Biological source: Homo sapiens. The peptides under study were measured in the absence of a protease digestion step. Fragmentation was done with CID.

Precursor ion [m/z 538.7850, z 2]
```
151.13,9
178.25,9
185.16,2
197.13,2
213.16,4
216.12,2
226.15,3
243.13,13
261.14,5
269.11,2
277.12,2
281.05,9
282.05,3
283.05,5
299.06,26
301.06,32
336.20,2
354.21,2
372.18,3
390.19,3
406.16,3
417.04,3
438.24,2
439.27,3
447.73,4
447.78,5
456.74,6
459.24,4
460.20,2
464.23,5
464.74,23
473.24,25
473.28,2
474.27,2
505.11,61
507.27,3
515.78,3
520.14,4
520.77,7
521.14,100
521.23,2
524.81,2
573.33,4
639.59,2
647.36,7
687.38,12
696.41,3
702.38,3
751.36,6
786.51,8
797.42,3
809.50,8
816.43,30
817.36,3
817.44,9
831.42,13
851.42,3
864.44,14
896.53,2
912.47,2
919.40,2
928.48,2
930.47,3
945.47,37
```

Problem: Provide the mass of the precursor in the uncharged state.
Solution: 1075.555 Da, obtained as 2 × (m/z − 1.00728).

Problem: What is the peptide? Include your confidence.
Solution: KPQSVFEEL (confident, 99%)

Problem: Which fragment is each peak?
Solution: 945.47 [b8]; 816.43 [b7]; 473.24 [b8++]; 243.13 [y2-H2O]; 687.38 [b6]; 261.14 [y2]; 464.23 [b8-H2O++]; 226.15 [b2]; 372.18 [y3-H2O]; 851.42 [y7]; 406.16 [internal FEE]; 390.19 [y3]; 354.21 [b3]; 336.20 [b3-H2O]
Likely co-fragmented peptide: FPEEVRDAL/2 at m/z 538.27, with 474.27 [y4]; 573.33 [y5]; 702.38 [y6]; 831.42 [y7]; 928.48 [y8]